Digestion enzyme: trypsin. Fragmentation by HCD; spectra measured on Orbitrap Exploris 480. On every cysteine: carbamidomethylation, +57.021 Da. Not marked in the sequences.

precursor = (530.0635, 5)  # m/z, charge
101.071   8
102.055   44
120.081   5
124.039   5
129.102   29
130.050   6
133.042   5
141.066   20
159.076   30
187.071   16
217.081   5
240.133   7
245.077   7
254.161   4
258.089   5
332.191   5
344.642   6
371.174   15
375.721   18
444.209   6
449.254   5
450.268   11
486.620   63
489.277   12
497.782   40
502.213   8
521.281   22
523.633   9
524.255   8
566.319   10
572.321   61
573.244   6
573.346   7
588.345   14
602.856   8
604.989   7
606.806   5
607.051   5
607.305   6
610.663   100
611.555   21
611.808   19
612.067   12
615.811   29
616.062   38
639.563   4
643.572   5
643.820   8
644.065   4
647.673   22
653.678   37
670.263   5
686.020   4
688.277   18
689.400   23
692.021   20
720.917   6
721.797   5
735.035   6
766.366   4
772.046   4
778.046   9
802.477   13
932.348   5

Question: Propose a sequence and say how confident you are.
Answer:
- GEKEEDEDEQPRPIPFPRPQPR - 99%

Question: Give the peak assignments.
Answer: imm Q 101.07, imm E 102.06, imm F 120.08, a2 159.08, b2 187.07, internal-ED-CO 217.08, internal-ED 245.08, y2-H2O 254.16, y8+++ 332.19, b6++ 344.64, y6++ 375.72, b4 444.21, y7++ 449.25, y12+++ 486.62, y8++ 497.78, internal-KEED 502.21, y14+++ 572.32, b5 573.24, y10++ 602.86, y15+++ 610.66, y16+++ 653.68, b6-H2O 670.26, b6 688.28, y17+++ 692.02, y12-NH3++ 720.92, b12++ 721.80, y18+++ 735.04, y19+++ 778.05, b8 932.35

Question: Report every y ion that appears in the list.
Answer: y6, y7, y8, y10, y12, y14, y15, y16, y17, y18 and y19.

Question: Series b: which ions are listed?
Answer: b2, b4, b5, b6, b8 and b12.